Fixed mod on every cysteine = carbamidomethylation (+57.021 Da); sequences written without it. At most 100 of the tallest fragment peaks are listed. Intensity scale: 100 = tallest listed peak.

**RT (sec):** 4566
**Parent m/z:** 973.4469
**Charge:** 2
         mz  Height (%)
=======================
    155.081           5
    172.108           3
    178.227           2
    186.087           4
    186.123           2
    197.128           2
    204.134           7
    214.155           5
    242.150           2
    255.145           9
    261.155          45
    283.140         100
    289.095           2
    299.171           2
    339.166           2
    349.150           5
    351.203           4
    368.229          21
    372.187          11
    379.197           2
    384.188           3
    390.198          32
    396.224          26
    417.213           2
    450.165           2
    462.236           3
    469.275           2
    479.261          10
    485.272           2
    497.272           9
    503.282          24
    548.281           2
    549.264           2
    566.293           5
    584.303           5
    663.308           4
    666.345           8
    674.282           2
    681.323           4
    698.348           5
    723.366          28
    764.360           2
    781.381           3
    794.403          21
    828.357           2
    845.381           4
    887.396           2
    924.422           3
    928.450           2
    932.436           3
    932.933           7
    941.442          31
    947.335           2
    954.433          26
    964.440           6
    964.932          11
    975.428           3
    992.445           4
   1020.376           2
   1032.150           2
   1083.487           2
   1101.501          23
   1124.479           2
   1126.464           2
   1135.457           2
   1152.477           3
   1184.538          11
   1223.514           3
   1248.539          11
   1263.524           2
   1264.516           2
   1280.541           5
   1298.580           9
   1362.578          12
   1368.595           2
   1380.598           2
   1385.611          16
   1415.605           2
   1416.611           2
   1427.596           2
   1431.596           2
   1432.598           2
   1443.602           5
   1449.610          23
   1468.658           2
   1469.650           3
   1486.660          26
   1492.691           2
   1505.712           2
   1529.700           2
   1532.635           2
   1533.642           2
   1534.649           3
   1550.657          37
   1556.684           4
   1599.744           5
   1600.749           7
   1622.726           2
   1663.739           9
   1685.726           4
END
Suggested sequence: PGQITSNM[Oxidation]FCAGYLEGGK (prob. 99%)
Chemical formula: C83H128N22O28S2
From protein: Serine protease 1 (PRSS1, P00760)
Position in protein: 176-193
Protein's organism: Bos taurus
Precursor neutral mass: 1944.879 Da
Identified fragments:
204.134 y2
261.155 y3
390.198 y4
503.282 y5
666.345 y6
723.366 y7
794.403 y8
954.433 y9
1101.501 y10
1248.539 y11
1362.578 y12
1449.610 y13
1550.657 y14
1663.739 y15
155.081 b2
283.140 b3
396.224 b4
497.272 b5
584.303 b6
698.348 b7
845.381 b8
992.445 b9
1152.477 b10
1223.514 b11
1280.541 b12
1443.602 b13
1556.684 b14
1685.726 b15
186.123 y2-H2O
372.187 y4-H2O
485.272 y5-H2O
1083.487 y10-H2O
1184.538 y11-CH4SO
1298.580 y12-CH4SO
1385.611 y13-CH4SO
1431.596 y13-H2O
1432.598 y13-NH3
1486.660 y14-CH4SO
1532.635 y14-H2O
1533.642 y14-NH3
1599.744 y15-CH4SO
887.396 y16-H2O++
379.197 b4-NH3
479.261 b5-H2O
566.293 b6-H2O
681.323 b7-NH3
781.381 b8-CH4SO
828.357 b8-NH3
928.450 b9-CH4SO
975.428 b9-NH3
1135.457 b10-NH3
1492.691 b14-CH4SO
255.145 a3
368.229 a4
469.275 a5
1124.479 a10
1415.605 a13
941.442 precursor-CH4SO++
964.440 precursor-H2O++
964.932 precursor-NH3++
186.087 int GQ
214.155 int QI-CO
242.150 int QI
289.095 int CAG
299.171 int GQI
450.165 int TSNM[Oxidation]
1416.611 a13 M+1
1534.649 y14-NH3 M+1
1600.749 y15-CH4SO M+1

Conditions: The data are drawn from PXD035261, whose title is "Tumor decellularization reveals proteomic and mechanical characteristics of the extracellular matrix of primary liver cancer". Sample: Homo sapiens. The study characterizes the extracellular matrix of primary liver cancers (hepatocellular carcinoma and cholangiocarcinoma) by decellularizing tumor and adjacent liver tissue and profiling the matrix proteome, alongside mechanical testing. Tumor and adjacent non-tumor matrix scaffolds from patients were analyzed by label-free proteomics, some with repeat injections. Cleavage enzyme: trypsin. Tandem mass spectra were obtained on Orbitrap Fusion Lumos by means of HCD fragmentation.